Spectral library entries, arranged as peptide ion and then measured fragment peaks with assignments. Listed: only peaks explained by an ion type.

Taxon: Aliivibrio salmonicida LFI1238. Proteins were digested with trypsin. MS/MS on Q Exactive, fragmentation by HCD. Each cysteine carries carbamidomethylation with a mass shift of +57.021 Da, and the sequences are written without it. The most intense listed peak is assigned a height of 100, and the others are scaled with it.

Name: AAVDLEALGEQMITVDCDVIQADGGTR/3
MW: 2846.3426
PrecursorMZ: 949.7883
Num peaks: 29
201.124 30 internal TV
229.118 16 internal DL
242.150 20 b3
276.065 21 internal DC
300.156 13 internal LGE
314.172 13 internal LEA
315.130 25 internal GEQ
357.178 22 b4
371.193 15 internal EALG
390.210 100 y4
391.092 25 internal DCD
429.197 14 internal DLEA
490.160 16 internal VDCD
505.237 30 y5
576.274 61 y6
599.302 17 b6
670.341 29 b7
704.332 70 y7
783.426 22 b8
817.416 81 y8
916.486 24 y9
1031.511 19 y10
1097.556 14 b11
1191.541 25 y11
1228.585 15 b12
1306.569 56 y12
1405.628 15 y13
1406.637 16 y13 iso1
1506.687 35 y14
Match probability: 0.99

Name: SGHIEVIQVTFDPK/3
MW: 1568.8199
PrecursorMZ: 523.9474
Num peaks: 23
110.072 22 Imm-H
120.081 11 Imm-F
129.102 16 y1-H2O
130.086 7 y1-NH3
147.113 16 y1
173.129 5 internal VT-CO
183.113 7 internal VT-H2O
185.165 31 internal VI-CO
200.139 5 internal QV-CO
201.123 10 internal VT
213.160 8 internal VI
226.155 15 y2-H2O
228.134 4 internal QV
244.166 100 y2
282.120 19 b3
364.150 7 internal TFD
395.204 10 b4
595.320 8 a6
607.309 15 y5
623.315 48 b6
706.377 14 y6
736.399 13 b7
864.458 6 b8
Match probability: 0.99